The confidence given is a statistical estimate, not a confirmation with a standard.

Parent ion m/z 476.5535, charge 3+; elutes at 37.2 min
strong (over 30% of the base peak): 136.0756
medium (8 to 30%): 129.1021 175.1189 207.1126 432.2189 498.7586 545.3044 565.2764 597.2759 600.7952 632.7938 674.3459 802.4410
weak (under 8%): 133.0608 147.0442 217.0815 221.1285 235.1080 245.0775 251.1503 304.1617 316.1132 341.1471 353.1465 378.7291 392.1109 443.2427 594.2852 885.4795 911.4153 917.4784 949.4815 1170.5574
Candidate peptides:
#1 YADEM[+15.9949]KEIQER, confident, 99%
Elemental formula: C59H94N16O23S; Precursor mass error: -0.8 ppm; Bonds covered: 9 of 10; Protein's organism: Homo sapiens
Assignments: immonium Y (136.08) | y1 (175.12) | a2 (207.11) | internal DE-CO (217.08) | b2 (235.11) | internal DE (245.08) | y2 (304.16) | internal ADE (316.11) | internal DEM[+15.9949] (392.11) | y3 (432.22) | y4 (545.30) | y9-CH4SO^2 (565.28) | y9^2 (597.28) | y10-CH4SO^2 (600.80) | y10^2 (632.79) | y5 (674.35) | y6 (802.44) | y7-CH4SO (885.48) | y7 (949.48)

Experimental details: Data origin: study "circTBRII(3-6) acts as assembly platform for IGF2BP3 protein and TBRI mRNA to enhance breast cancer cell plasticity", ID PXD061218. Material from Homo sapiens was analysed. Sample details: strain: MDA-MB-231; material: cell lysate; extract: RNA pull-down with biotinylated antisense probe, on-bead tryptic digest. Digested with trypsin. Data were collected with HCD fragmentation on Orbitrap Exploris 480.